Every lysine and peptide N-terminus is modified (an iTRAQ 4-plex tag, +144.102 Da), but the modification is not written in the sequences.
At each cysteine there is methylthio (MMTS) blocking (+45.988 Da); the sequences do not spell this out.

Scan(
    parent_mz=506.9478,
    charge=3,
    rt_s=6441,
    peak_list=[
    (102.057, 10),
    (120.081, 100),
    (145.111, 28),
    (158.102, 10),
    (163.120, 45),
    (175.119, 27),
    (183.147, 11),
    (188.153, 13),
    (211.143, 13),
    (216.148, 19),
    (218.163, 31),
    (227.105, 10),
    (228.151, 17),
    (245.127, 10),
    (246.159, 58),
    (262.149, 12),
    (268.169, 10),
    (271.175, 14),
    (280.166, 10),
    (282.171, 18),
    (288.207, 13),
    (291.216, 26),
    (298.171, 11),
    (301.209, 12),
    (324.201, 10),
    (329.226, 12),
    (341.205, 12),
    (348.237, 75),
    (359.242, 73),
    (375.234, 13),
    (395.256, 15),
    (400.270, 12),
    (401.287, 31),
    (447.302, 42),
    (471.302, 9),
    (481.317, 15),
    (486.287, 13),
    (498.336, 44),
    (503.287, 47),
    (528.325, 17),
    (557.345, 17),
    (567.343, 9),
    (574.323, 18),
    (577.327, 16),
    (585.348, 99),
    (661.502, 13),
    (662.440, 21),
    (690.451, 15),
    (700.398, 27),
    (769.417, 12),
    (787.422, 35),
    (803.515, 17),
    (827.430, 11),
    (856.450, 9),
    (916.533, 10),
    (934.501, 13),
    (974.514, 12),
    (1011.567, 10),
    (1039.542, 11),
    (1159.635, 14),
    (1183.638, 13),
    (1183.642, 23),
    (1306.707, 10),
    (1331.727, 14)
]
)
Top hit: TIPEFSDSPLIR
Confidence: almost certain
PTMs: only the fixed ones; Formula: C66[13C]3H111N16[15N]O21; Calculated mass: 1517.8211 Da; Mass error: +0.3 ppm; Bonds covered: 9 of 11; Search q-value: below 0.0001; Protein: EVE domain-containing protein (DN052_14840, A0A2W1KKG5); Location: 116-127; Organism: Acidithiobacillus ferrooxidans; Measured neutral mass: 1517.822 Da; Order not fixed by the main ion series: P3-E4, D7-S8
Annotation:
120.081 immonium F
585.348 b4
359.242 b2
246.159 b1
498.336 y4
787.422 y7
401.287 y3
218.163 a1
145.111 tag ion
175.119 y1
700.398 y6
557.345 a4
481.317 y4-NH3
271.175 y2-NH3
288.207 y2
211.143 int. IP
934.501 y8
769.417 y7-H2O
227.105 int. PE

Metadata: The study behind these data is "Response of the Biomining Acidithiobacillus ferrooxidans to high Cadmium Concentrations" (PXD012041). Sample organism: Acidithiobacillus ferrooxidans ATCC 53993. Sample details: strain: ATCC 53993; material: cells; itraq mix: control (114), adapted to 100 mM CdSO4 (115), 60 min shock in 75 mM CdSO4 (116). Enzymatic digestion was performed using trypsin. The mass spectrometer used for acquisition was TripleTOF 5600.